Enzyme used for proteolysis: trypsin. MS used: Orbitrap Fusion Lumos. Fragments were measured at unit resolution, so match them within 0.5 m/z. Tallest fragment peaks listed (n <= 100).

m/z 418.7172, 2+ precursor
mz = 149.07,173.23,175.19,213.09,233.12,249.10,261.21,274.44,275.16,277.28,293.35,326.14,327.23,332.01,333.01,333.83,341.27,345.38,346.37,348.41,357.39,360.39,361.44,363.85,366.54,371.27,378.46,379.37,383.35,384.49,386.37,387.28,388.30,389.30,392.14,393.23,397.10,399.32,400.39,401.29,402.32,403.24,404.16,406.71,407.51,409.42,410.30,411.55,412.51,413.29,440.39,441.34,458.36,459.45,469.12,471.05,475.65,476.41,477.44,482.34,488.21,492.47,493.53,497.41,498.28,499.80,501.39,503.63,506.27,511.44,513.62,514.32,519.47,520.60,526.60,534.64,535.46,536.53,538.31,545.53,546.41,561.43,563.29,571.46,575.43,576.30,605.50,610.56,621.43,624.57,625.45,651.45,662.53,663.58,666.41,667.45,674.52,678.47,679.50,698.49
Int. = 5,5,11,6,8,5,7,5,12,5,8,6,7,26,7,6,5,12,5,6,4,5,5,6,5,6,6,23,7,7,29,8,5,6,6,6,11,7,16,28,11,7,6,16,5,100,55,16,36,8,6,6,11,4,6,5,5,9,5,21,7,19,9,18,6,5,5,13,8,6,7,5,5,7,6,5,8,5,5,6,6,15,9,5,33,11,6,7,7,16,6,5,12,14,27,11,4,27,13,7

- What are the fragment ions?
  175.19  y1
379.37  y3
492.47  y4
678.47  y6
345.38  b4
458.36  b5
605.50  b6
662.53  b7
440.39  b5-H2O
409.42  precursor-H2O++
459.45  b5 isotope
679.50  y6 isotope

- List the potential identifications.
  ASGEIFGR (confidence 0.99)